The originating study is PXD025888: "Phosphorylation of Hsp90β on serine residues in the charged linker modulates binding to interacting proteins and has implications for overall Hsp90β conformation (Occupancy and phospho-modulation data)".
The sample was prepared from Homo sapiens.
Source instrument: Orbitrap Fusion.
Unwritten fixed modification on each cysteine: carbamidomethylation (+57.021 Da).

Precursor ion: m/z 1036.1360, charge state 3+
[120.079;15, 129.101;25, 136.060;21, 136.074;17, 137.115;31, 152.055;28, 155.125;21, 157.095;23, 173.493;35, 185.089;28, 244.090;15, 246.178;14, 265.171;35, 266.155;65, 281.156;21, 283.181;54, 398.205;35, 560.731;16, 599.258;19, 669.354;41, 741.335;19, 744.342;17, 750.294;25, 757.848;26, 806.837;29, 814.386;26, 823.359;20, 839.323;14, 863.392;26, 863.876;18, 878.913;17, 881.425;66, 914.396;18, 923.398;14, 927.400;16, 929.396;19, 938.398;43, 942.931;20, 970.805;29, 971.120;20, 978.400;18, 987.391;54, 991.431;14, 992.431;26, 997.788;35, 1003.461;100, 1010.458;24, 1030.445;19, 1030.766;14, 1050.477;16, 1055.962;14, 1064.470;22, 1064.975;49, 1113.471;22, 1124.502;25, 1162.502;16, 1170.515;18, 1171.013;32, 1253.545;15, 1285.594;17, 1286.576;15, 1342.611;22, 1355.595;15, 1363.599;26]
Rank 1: NR(+10.01)S(+79.97)YIDR(+10.01)DSEYLLQENEPDGTLDQK(+8.01) (confidence 98%)
Mods: a heavy SILAC label on R2, phosphorylation on S3, a heavy SILAC label on R7 and a heavy SILAC label on K25
Formula: C108[13C]18H197N26[15N]10O52P
Error: -2.0 ppm
Matched intensity: 63%
Cleavages seen: 14 of 24
Protein's organism: Homo sapiens
Measured neutral mass: 3105.386 Da
Fragment ions:
- 155.125: y1+
- 283.181: y2+
- 398.205: y3+
- 669.354: y6+
- 881.425: y8+
- 1010.458: y9+
- 1124.502: y10+
- 1253.545: y11+
- 281.156: b2+
- 839.323: b6+
- 560.731: b8++
- 750.294: b11++
- 806.837: b12++
- 863.392: b13++
- 927.400: b14++
- 1113.471: b17++
- 137.115: y1-H2O+
- 265.171: y2-H2O+
- 266.155: y2-NH3+
- 1363.599: y12-H2O+
- 741.335: b6-H3PO4+
- 987.391: b7-H2O+
- 757.848: b12-H3PO4++
- 814.386: b13-H3PO4++
- 942.931: b15-H3PO4++
- 1064.470: b17-H3PO4++
- 1170.515: b19-H3PO4++
- 1003.461: precursor-H3PO4+++
- 1030.445: precursor-NH3+++
- 244.090: internal EN
- 599.258: internal PDGTLD
- 136.074: immonium Y
- 1030.766: precursor-NH3+++ isotope
- 1064.975: b17-H3PO4++ isotope
- 1171.013: b19-H3PO4++ isotope